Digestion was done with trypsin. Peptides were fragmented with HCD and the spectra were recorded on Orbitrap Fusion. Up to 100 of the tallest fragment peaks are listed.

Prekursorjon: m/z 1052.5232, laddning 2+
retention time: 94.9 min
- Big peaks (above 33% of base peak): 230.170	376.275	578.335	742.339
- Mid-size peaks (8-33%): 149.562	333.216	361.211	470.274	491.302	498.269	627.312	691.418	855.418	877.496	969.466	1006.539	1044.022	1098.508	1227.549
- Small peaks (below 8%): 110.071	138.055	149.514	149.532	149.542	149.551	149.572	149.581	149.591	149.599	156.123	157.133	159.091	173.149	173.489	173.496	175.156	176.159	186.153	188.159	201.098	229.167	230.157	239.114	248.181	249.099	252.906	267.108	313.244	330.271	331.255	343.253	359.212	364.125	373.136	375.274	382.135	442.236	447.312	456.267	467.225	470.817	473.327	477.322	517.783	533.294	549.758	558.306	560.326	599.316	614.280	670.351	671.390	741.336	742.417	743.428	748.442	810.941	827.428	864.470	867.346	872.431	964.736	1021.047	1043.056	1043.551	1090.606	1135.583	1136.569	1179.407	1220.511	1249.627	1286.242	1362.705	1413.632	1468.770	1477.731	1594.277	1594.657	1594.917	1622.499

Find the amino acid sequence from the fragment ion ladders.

Taking the precursor at m/z 1052.5232 with its charge of 2+, we get a neutral mass of 2103.032 Da.

y series, read from the C-terminus, beginning at water plus a proton (19.018):
y1 376.275: +357.257 = K(+229.16)
y2 491.302: +115.027 = D
y3 578.335: +87.033 = S
y4 691.418: +113.083 = L/I
y5 877.496: +186.078 = W
y6 1006.539: +129.043 = E
y7 1135.583: +129.044 = E
y8 1249.627: +114.044 = N
y9 1362.705: +113.078 = L/I
y10 1477.731: +115.026 = D
Going from the last y ion to the whole peptide (MH+): 626.31 = a stretch that the mass alone does not identify

b ladder as read from the N-terminus, with a proton (1.007) as the base:
b1 361.211: +360.204 = M with the terminal +229.16
b2 498.269: +137.058 = H
b3 627.312: +129.043 = E
b4 742.339: +115.027 = D
b5 855.418: +113.079 = L/I
b6 969.466: +114.048 = N
b7 1098.508: +129.042 = E
b8 1227.549: +129.041 = E
b9 1413.632: +186.083 = W

Spectrum assigned to [+229.1629]-MHEDINEEWISDK[+229.1629] (calc. 2103.035 Da). Telling L from I takes more than these masses.

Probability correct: 0.99
Peak labels: 230.17 = tag ion | 376.28 = y_1 | 742.34 = b_4 | 578.34 = y_3 | 361.21 = b_1 | 498.27 = b_2 | 627.31 = b_3 | 691.42 = y_4 | 333.22 = a_1 | 877.50 = y_5 | 491.30 = y_2 | 969.47 = b_6 | 1006.54 = y_6 | 470.27 = a_2 | 1227.55 = b_8 | 1098.51 = b_7 | 855.42 = b_5 | 1249.63 = y_8 | 110.07 = Imm-H | 599.32 = a_3 | 382.14 = internal HED | 1362.71 = y_9 | 1135.58 = y_7 | 549.76 = b_7^2+ | 1413.63 = b_9 | 267.11 = internal HE | 159.09 = Imm-W | 373.14 = internal NEE | 614.28 = b_8^2+ | 560.33 = y_3-H2O | 249.10 = internal HE-H2O | 1477.73 = y_10 | 827.43 = a_5 | 364.13 = internal HED-H2O | 239.11 = internal HE-CO